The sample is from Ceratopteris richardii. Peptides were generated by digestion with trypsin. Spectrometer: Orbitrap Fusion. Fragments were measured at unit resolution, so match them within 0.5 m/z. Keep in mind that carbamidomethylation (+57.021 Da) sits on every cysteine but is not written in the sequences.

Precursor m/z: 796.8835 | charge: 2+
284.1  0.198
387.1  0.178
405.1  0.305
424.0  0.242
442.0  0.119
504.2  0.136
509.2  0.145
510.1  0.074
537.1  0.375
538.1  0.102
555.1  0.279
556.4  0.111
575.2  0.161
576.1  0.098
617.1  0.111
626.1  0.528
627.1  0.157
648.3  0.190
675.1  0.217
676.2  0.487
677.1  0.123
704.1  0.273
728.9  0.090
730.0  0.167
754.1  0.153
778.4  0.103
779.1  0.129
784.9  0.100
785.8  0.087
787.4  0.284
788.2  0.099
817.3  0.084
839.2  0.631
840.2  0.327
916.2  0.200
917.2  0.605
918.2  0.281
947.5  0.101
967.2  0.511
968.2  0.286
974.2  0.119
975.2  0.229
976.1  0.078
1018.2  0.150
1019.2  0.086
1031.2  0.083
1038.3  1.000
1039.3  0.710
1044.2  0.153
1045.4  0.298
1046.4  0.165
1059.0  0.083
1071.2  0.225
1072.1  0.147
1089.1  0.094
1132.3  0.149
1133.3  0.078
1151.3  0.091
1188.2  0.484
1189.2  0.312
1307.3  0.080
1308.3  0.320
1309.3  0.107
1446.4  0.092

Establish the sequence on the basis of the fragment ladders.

Precursor record: m/z 796.8835 | charge 2+ | neutral mass 1591.752 Da.

y series | from C-terminus | start H2O + H+ (19.018):
y? 405.1: +386.1 = a stretch that the mass alone does not identify
y? 504.2: +99.1 = V
y? 575.2: +71.0 = A
y? 676.2: +101.0 = T
y? 839.2: +163.0 = Y
y? 967.2: +128.0 = K/Q
y? 1038.3: +71.1 = A
y? 1151.3: +113.0 = L/I
Difference between MH+ and the last y ion: 441.5 = a stretch that the mass alone does not identify

b ladder, read from the N-terminal end, beginning with a proton (1.007):
b? 442.0: +441.0 = a stretch that the mass alone does not identify
b? 555.1: +113.1 = L/I
b? 626.1: +71.0 = A
b? 754.1: +128.0 = K/Q
b? 917.2: +163.1 = Y
b? 1018.2: +101.0 = T
b? 1089.1: +70.9 = A
b? 1188.2: +99.1 = V
b? 1446.4: +258.2 = perhaps E + E
What remains between the final b ion and the whole peptide (MH+, less water)? 128.3 = K/Q

That gives [441.0]LA(K/Q)YTAV[258.2](K/Q); these steps do not settle the rest. Mass does not tell L from I, so L stands for either.

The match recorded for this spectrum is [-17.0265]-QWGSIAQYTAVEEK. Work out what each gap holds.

- [-17.0265]-QWGS: calculated 441.165, observed 441.0
- EE: calculated 258.085, observed 258.2
Total: 1591.752 Da calculated, 1591.752 Da from the precursor.

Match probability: 99%
Matched peaks: y3 405.1, b4-H2O 424.0, b4 442.0, y4 504.2, b5-H2O 537.1, b5 555.1, y5 575.2, b6 626.1, b6 13C 627.1, y12++ 648.3, y6 676.2, y6 13C 677.1, b7 754.1, y7 839.2, y7 13C 840.2, b8 917.2, b8 13C 918.2, y8 967.2, y8 13C 968.2, b9 1018.2, b9 13C 1019.2, y9 1038.3, y9 13C 1039.3, b10 1089.1, y10 1151.3, b11 1188.2, b11 13C 1189.2, b13 1446.4